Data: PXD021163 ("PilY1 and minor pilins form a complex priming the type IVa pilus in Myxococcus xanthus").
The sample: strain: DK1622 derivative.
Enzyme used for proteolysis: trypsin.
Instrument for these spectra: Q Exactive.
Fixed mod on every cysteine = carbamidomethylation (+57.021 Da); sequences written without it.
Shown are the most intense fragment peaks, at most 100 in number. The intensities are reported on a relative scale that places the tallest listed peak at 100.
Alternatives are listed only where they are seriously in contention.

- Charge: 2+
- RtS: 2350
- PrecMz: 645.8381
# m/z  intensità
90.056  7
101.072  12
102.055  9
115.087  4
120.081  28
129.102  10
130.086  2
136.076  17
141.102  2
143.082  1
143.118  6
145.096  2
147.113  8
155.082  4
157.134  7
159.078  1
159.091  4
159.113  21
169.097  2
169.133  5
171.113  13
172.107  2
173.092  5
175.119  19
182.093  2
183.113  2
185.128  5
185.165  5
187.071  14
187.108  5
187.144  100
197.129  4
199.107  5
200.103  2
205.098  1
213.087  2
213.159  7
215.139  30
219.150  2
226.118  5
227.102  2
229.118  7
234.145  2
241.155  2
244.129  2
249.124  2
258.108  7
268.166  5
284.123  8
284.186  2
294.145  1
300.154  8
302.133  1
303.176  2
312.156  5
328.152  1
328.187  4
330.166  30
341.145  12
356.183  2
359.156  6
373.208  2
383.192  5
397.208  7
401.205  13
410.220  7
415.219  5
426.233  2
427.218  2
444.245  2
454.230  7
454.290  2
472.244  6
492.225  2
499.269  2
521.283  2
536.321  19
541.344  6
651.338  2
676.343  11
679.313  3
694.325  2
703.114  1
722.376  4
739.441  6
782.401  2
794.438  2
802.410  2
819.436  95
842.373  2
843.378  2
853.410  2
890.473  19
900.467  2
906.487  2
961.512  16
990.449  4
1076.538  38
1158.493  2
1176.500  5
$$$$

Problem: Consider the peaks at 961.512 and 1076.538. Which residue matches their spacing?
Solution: Observed 115.026, residue mass 115.027, matched to aspartate (D).

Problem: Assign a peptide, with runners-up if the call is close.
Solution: TLDAAPADLTFR
Posterior probability: 99%

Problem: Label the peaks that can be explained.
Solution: int(AA-CO) at 115.087 | Imm-F at 120.081 | int(AP-CO) at 141.102 | int(AA) at 143.082 | int(DA-CO) at 159.078 | int(AP) at 169.097 | y1 at 175.119 | int(DA) at 187.071 | a2 at 187.144 | b2-H2O at 197.129 | b2 at 215.139 | int(LD) at 229.118 | int(TF) at 249.124 | int(DAA) at 258.108 | int(PAD) at 284.123 | int(LDA) at 300.154 | b3-H2O at 312.156 | b3 at 330.166 | a4 at 373.208 | b4-H2O at 383.192 | int(PADL) at 397.208 | b4 at 401.205 | y7 2+ at 410.220 | a5 at 444.245 | b5-H2O at 454.230 | b5 at 472.244 | y4 at 536.321 | y6 at 722.376 | y7-NH3 at 802.410 | y7 at 819.436 | y8 at 890.473 | y9 at 961.512 | y10 at 1076.538

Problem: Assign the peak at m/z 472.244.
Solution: The ion b5 accounts for m/z 472.244: the first 5 residues (TLDAA), charge 1+.

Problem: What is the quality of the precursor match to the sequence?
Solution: Referenced to the computed m/z of 645.8381, the error is +0.1 ppm.

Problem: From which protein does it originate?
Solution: Lipoprotein (MXAN_2624, Q1D930), residues 43 to 54.